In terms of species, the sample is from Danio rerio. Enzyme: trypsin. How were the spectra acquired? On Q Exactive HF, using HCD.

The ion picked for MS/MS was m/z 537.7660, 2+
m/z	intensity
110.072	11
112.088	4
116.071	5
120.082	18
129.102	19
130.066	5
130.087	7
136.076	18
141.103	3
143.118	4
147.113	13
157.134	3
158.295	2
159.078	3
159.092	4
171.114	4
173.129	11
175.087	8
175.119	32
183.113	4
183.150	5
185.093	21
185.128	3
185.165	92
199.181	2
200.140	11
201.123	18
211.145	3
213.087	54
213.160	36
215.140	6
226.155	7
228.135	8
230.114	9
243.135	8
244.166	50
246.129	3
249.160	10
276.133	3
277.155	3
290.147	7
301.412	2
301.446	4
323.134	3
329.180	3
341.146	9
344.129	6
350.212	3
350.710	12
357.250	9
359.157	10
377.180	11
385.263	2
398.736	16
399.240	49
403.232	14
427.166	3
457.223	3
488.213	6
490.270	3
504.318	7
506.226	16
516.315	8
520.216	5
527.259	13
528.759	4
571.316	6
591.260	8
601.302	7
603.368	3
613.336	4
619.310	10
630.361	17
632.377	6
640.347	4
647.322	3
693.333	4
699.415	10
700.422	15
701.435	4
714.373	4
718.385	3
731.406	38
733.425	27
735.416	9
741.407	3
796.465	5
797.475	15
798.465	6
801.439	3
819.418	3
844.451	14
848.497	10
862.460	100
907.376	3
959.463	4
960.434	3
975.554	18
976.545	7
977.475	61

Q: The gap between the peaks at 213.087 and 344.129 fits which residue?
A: Observed difference: 131.042. Matching residue: methionine (M). Residue mass: 131.040.

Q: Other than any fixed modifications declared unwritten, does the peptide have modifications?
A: No, there is none to report.

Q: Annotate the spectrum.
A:
| m/z | ion |
|---|---|
| 175.119 | y1+ +R |
| 290.147 | y2+ +D |
| 403.232 | y3+ +L |
| 516.315 | y4+ +L |
| 630.361 | y5+ +N |
| 731.406 | y6+ +T |
| 977.475 | y8+ +DM |
| 213.087 | b2+ +PD |
| 344.129 | b3+ +M |
| 613.336 | y5-NH3+ |
| 959.463 | y8-H2O+ |
| 427.166 | b4-H2O+ |
| 185.093 | a2+ |
| 528.759 | precursor-H2O++ |
| 329.180 | internal TNL |
| 112.088 | immonium R-NH3 |

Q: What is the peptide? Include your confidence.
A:
1. PDMTNLLDR	99%

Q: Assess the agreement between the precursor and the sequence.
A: The theoretical m/z is 537.7660, which gives an error of -0.1 ppm.

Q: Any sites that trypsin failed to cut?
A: Missed cleavages: none.

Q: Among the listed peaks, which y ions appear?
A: y1, y2, y3, y4, y5, y6 and y8.

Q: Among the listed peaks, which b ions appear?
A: b2 and b3.